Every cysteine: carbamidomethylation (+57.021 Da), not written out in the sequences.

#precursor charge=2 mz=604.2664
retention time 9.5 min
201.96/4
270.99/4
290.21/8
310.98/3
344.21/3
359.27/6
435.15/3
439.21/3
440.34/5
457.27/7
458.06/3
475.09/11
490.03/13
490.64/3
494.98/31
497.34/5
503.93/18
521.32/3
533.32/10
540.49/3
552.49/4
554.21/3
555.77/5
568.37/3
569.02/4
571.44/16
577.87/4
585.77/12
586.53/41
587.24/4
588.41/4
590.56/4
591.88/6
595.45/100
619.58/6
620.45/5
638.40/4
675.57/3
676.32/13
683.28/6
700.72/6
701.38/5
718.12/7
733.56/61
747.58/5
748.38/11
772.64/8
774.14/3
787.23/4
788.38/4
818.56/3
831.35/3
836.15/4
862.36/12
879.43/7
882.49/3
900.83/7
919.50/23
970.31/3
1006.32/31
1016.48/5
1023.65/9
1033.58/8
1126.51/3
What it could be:
1) SNSGEGGESIDR, firm
Mods: none
Elemental formula: C45H74N16O23
Precursor mass error: +5.8 ppm
Share of listed intensity explained: 57%
Bond coverage: 8 of 11
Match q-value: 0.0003
Protein: Ferredoxin-dependent glutamate synthase 1 (gltB_2, A0A136WEB2)
Protein positions: 902-913
Species: Anaerotignum neopropionicum
Neutral mass: 1206.518 Da
Annotation:
595.45 → parent-H2O^2
733.56 → y7
494.98 → y10-H2O^2
1006.32 → y10
919.50 → y9
503.93 → y10^2
490.03 → y4
676.32 → y6
862.36 → y8
475.09 → b5
1033.58 → b11
290.21 → y2
718.12 → b8
457.27 → b5-H2O
1016.48 → b11-NH3
787.23 → b9-H2O
270.99 → b3-H2O
201.96 → b2

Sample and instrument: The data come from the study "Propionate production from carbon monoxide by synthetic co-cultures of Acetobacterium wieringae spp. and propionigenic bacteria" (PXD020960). The study covers Acetobacterium wieringae and Anaerotignum neopropionicum DSM 3847. The sample: strain: Acetobacterium wieringae strain JM + Anaerotignum neopropionicum DSM 3847; material: cell pellet; treatment: carbon monoxide with 20 mM acetate; medium: basal medium with 1 mM formate, 0.1 g/L yeast extract, 20 mM acetate, CO/N2/CO2 (50:30:20) headspace; time: day 4; extract: SDS lysate, in-gel trypsin digest; fraction: gel slice 1. The protease here was trypsin. Recorded with CID fragmentation (instrument: LTQ Orbitrap). MS2 resolution: low (0.5 m/z tolerance).